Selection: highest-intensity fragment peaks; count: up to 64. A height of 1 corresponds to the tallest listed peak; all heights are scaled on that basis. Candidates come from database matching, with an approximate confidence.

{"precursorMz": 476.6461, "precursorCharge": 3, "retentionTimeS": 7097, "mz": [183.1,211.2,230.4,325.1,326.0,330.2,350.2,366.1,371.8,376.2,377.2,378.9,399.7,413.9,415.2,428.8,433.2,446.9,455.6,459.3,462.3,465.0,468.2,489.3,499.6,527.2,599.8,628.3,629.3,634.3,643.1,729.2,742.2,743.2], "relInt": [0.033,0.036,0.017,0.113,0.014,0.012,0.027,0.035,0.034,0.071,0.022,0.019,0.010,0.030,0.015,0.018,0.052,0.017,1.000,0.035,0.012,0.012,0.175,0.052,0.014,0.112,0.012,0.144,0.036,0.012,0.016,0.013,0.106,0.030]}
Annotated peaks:
376.2: y1 +K[+229.1629]
489.3: y2 +I
350.2: y4^2 +PI
413.9: b6^2
527.2: b8^2 +II
377.2: y1 isotope
Proposed sequence: [+229.1629]-SIIEGPIIK[+229.1629] [good]
Theoretical neutral mass: 1426.9165 Da
Error: -0.0 ppm
Intensity explained: 13%
Bonds covered: 4 of 8
From protein: Structural maintenance of chromosomes flexible hinge domain-containing protein 1 (SMCHD1, A6NHR9)
Location: 1350-1358
Observed mass: 1426.916 Da

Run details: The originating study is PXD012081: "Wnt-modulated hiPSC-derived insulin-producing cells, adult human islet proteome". The sample originates from Homo sapiens. Experimental condition: run type: fraction series; material: hiPSC-derived pancreatic endocrine cells and adult pancreatic islets (mixed in TMT pool); extract: basic pH reversed-phase peptide fraction. For digestion, trypsin was used. Note that the data were acquired on Orbitrap Fusion with CID fragmentation. The fragment scans are low resolution (about ±0.5 m/z).